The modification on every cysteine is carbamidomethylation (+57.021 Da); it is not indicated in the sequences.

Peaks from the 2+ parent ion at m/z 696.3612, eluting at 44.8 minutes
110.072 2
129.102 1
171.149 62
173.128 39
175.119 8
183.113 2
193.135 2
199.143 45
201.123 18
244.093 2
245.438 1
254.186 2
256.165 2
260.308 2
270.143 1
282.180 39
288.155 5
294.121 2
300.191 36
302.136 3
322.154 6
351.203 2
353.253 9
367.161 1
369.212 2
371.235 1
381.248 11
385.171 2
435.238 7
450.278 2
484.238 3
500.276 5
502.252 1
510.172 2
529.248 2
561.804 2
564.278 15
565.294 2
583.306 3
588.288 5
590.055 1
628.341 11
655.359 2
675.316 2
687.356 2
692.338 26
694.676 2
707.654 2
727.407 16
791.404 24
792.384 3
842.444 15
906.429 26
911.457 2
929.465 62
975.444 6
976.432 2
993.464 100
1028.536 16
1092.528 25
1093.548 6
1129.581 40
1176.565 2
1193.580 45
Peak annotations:
- y1, 175.119
- y2, 322.154
- y3, 435.238
- y4, 564.278
- y5, 692.338
- y6, 791.404
- y7, 906.429
- y8, 993.464
- y9, 1092.528
- y10, 1193.580
- b2, 199.143
- b3, 300.191
- y5-CH4SO, 628.341
- y5-NH3, 675.316
- y6-CH4SO, 727.407
- y8-CH4SO, 929.465
- y8-H2O, 975.444
- y8-NH3, 976.432
- y9-CH4SO, 1028.536
- y10-CH4SO, 1129.581
- y10-H2O(2+), 588.288
- b3-H2O, 282.180
- b4-H2O, 381.248
- b6-H2O, 583.306
- a2, 171.149
- parent-H2O(2+), 687.356
- internal VT-CO, 173.128
- internal VT-H2O, 183.113
- internal VT, 201.123
- internal TVS-H2O, 270.143
- internal TVS, 288.155
- internal VSD, 302.136
Candidates:
* VVTVSDVQELM(ox)R, probability 99%
Modified residues: oxidation on M11
Molecular formula: C58H102N16O21S
Calculated monoisotopic mass: 1390.7126 Da
Explained intensity: 89%
Bond coverage: 10 of 11
Organism: Homo sapiens
Precursor neutral mass: 1390.708 Da
Stretches of unproven order: none

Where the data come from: The biological source of the sample is Homo sapiens. Fragmentation | HCD.